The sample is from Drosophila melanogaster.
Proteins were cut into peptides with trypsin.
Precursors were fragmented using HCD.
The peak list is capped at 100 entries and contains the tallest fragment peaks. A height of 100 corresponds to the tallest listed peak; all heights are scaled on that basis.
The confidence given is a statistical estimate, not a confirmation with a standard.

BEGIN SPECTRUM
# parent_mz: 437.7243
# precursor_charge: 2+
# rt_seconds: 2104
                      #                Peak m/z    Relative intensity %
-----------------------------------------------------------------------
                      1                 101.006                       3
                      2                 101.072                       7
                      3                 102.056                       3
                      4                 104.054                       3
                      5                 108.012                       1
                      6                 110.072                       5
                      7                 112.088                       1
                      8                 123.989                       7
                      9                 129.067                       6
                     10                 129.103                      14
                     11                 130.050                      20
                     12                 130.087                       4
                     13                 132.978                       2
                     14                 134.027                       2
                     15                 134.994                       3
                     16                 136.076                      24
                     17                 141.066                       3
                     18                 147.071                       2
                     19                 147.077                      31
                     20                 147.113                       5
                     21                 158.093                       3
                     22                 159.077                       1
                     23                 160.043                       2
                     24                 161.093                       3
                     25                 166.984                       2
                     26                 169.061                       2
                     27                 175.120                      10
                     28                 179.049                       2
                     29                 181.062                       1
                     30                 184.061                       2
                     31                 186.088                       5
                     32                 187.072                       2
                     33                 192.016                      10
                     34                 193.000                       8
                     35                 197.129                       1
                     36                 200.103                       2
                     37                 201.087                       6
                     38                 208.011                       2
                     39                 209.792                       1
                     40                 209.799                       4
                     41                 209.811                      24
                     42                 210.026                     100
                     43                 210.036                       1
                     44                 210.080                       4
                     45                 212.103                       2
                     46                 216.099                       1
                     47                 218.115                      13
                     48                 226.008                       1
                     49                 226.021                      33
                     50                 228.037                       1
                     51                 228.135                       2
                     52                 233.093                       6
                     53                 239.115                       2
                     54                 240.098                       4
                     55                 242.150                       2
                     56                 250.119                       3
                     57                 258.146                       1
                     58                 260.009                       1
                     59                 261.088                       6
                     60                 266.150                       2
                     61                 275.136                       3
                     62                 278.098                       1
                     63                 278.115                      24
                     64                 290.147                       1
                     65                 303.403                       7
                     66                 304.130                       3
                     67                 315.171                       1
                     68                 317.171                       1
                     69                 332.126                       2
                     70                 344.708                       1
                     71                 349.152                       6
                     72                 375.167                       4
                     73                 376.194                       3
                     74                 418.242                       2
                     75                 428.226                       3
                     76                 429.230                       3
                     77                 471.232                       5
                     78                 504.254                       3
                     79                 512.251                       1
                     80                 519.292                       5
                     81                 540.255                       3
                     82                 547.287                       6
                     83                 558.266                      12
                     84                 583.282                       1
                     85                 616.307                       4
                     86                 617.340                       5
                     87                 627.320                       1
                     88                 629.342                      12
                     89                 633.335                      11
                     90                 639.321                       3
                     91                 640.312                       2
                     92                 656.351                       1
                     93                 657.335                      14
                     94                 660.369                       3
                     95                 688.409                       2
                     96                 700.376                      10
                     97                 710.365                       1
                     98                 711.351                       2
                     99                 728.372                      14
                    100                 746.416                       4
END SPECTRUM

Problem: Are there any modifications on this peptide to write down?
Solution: No modifications to list.

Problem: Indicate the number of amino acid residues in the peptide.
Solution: Residues: 8.

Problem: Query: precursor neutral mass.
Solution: 873.434 Da, found by subtracting 1.00728 from the m/z and multiplying the difference by 2.

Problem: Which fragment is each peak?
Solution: 101.072: a1 | 112.088: Imm-R-NH3 | 129.067: y1-H2O | 130.050: y1-NH3 | 147.077: y1 | 200.103: y2-H2O | 201.087: y2-NH3 | 218.115: y2 | 258.146: int SVA | 471.232: b4 | 540.255: b5-H2O | 558.266: b5 | 629.342: a6 | 639.321: b6-H2O | 640.312: b6-NH3 | 657.335: b6 | 700.376: a7 | 710.365: b7-H2O | 711.351: b7-NH3 | 728.372: b7

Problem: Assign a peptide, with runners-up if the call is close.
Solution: {"QRADSVAQ": 0.95}

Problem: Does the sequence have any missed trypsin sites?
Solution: 1 missed: after R2.